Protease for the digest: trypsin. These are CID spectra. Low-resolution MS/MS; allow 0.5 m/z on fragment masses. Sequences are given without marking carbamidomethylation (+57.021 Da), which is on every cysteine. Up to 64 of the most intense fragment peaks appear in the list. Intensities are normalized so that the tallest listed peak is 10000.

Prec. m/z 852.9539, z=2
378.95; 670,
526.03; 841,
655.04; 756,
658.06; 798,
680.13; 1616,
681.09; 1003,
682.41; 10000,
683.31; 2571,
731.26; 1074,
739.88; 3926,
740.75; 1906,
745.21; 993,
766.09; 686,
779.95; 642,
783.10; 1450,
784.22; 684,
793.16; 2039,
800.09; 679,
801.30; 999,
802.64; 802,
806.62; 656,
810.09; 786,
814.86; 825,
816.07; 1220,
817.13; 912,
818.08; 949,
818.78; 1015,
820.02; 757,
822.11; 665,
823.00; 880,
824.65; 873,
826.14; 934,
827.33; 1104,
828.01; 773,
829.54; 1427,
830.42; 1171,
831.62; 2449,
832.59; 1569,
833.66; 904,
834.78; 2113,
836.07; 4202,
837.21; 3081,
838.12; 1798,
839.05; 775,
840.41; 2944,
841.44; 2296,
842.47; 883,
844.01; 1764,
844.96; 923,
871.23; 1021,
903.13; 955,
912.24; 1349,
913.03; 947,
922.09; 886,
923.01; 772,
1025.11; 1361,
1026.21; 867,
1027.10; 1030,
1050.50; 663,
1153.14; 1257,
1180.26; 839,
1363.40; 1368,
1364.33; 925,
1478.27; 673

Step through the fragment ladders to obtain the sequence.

The precursor m/z of 852.9539 at charge 2+ translates to a neutral mass of 1703.893 Da.

y series, read from the C-terminus, beginning at water plus a proton (19.018):
y? 378.95: +359.93 = a gap, left open
y? 526.03: +147.08 = F
y? 655.04: +129.01 = E
y? 783.10: +128.06 = K/Q
y? 912.24: +129.14 = E
y? 1025.11: +112.87 = L/I
y? 1153.14: +128.03 = K/Q
y? 1363.40: +210.26 = a gap, perhaps L/I + P
y? 1478.27: +114.87 = D
End of the y ladder to MH+: 226.63 = a gap, perhaps L/I + L/I, or L/I + N

The b-ion series, read from the N-terminus, with a start of 1.007 (one proton):
b? 680.13: +679.12 = a gap, left open
b? 793.16: +113.03 = L/I
b? 922.09: +128.93 = E
b? 1050.50: +128.41 = K/Q

Combined: [gap 226.63]D[gap 210.26](K/Q)LE(K/Q)EF[gap 359.93]. These steps give only the mass of each gap. Mass does not tell L from I, so L stands for either.

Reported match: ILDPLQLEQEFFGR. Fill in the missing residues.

IL accounts for the 226.63 gap (calc. 226.168).
PL accounts for the 210.26 gap (calc. 210.137).
FGR accounts for the 359.93 gap (calc. 360.191).
The whole peptide comes to 1703.888 Da, against 1703.893 measured.

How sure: near certain
Fragment matches: 682.41 y11^2 | 739.88 y12^2 | 793.16 b7 | 844.01 parent-H2O^2 | 680.13 b6 | 783.10 y6 | 1363.40 y11 | 1025.11 y8 | 912.24 y7 | 1153.14 y9 | 1364.33 y11 iso1 | 922.09 b8 | 1026.21 y8 iso1 | 526.03 y4 | 655.04 y5 | 766.09 y6-NH3 | 784.22 y6 iso1 | 1478.27 y12 | 378.95 y3 | 1050.50 b9